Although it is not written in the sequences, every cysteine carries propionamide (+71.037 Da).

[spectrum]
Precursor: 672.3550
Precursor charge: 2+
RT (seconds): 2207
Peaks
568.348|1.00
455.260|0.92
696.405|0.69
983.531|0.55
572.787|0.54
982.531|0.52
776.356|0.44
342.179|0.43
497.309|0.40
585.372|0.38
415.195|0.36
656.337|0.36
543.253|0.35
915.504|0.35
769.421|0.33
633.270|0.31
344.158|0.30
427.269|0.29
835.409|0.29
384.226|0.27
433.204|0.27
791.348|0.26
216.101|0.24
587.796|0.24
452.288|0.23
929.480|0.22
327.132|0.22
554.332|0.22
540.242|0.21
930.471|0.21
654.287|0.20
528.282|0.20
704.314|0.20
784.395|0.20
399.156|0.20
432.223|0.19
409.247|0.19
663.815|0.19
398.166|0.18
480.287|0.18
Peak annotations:
- 433.204: y4+
- 776.356: y7+ +QSQ
- 342.179: b4+
- 455.260: b5+ +L
- 568.348: b6+ +L
- 696.405: b7+ +Q
- 982.531: b10+ +SQA
- 216.101: y2-H2O+
- 344.158: y3-H2O+
- 415.195: y4-H2O+
- 543.253: y5-H2O+
- 427.269: a5+
- 384.226: AAQL internal
- 983.531: b10+ 13C
Top candidate: AAAQLLQSQAQQS (99%)
Elemental formula: C55H94N18O21
Calculated mass: 1342.6841 Da
Precursor error: +8.4 ppm
Bonds covered: 6 of 12
From protein: Septin-11 (SEPTIN11, Q9NVA2)
Neutral mass: 1342.695 Da
Termini: one end was not made by the enzyme

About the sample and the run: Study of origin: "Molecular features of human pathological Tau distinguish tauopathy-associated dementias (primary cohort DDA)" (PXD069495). Species of origin: Homo sapiens. The sample: material: cerebral cortex; clinical group: Alzheimer disease; extract: sarkosyl-insoluble fraction. Digestion was done with trypsin. Data acquired on timsTOF Pro.